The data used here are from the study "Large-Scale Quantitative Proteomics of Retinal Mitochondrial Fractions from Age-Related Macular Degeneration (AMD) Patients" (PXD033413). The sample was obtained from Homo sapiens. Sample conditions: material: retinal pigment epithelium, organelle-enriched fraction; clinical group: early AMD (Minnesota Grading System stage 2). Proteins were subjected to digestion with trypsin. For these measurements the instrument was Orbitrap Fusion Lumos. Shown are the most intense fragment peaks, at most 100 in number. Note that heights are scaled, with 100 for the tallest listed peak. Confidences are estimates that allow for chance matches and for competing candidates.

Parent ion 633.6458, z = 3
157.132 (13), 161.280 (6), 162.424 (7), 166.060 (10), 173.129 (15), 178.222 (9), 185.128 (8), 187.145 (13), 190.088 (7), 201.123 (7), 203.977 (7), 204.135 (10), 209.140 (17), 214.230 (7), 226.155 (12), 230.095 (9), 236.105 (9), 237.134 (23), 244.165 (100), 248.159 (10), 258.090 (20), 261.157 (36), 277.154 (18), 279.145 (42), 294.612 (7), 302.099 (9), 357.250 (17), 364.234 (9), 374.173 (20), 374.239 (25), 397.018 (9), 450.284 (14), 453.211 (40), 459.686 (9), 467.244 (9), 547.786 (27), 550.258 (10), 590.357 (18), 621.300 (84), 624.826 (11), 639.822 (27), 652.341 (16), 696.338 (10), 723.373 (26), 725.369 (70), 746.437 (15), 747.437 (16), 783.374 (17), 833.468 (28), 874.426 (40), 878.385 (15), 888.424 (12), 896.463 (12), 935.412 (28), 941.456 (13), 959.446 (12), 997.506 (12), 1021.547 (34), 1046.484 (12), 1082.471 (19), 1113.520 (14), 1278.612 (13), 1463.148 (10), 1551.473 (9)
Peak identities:
mz,ion
248.159,y_2+ +TK
590.357,y_6+
746.437,y_8+ +GV
833.468,y_9+ +S
1021.547,y_11+ +ST
1278.612,y_13+ +PC(cam)
639.822,y_13++
237.134,b_2+ +HV
453.211,b_4+ +TD
550.258,b_5+ +P
621.300,b_6+ +A
878.385,b_8+ +PC(cam)
201.123,y_4-NH3++
209.140,a_2+
Shortlist: {"HVTDPAPC(cam)STSGVTAGLTK": 0.99}
Mods: carbamidomethylation on C8
Mass error: -2.5 ppm
Bond coverage: 9 of 18
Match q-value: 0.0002
Source protein: Rab-3A-interacting protein (RAB3IP, Q96QF0)
Organism: Homo sapiens
Neutral mass: 1897.916 Da
Order taken from the database: H1-V2, T3-D4, P7-C8, S9-T10, G12-V13, T14-L17, T18-K19